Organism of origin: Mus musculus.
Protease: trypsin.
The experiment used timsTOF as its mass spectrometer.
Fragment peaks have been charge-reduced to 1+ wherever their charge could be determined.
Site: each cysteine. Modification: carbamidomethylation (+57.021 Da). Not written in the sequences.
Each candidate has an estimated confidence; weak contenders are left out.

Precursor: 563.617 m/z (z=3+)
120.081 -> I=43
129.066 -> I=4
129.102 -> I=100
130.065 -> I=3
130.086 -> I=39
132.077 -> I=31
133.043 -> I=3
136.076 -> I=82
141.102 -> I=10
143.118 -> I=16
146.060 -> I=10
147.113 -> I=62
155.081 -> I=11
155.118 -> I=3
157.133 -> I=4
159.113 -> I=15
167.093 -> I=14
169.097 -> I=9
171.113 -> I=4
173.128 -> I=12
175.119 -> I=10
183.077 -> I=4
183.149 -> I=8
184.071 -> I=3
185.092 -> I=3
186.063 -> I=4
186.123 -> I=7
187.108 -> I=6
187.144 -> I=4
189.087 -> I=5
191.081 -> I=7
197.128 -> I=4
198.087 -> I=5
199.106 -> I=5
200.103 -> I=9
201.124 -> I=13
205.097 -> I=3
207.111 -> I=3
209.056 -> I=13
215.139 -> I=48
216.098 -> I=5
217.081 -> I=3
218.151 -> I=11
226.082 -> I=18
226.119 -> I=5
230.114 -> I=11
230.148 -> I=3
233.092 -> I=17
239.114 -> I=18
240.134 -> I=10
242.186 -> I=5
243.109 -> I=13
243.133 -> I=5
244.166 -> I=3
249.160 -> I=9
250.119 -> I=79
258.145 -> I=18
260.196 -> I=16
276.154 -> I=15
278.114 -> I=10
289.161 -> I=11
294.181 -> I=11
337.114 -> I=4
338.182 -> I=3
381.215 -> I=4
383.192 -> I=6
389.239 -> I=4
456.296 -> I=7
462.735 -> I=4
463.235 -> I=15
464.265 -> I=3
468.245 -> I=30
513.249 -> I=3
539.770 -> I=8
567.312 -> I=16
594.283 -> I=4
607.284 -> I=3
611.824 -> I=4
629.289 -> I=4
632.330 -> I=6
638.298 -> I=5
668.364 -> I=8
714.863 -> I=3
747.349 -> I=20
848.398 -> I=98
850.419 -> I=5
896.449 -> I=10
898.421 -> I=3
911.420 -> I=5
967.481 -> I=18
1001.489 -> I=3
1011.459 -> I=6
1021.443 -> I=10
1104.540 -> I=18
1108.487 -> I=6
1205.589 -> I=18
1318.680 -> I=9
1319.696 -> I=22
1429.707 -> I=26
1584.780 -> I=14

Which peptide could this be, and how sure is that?
NQQITHANNTVSSFK (confidence 99%)

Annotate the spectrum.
{"147.113": "y1", "294.181": "y2", "381.215": "y3", "468.245": "y4", "567.312": "y5", "668.364": "y6", "896.449": "y8", "967.481": "y9", "1104.540": "y10", "1205.589": "y11", "1318.680": "y12", "243.109": "b2", "129.102": "y1-H2O", "130.086": "y1-NH3", "383.192": "y7-NH3²⁺", "1429.707": "y13-NH3", "714.863": "y13-H2O²⁺", "226.082": "b2-NH3", "120.081": "Imm-F"}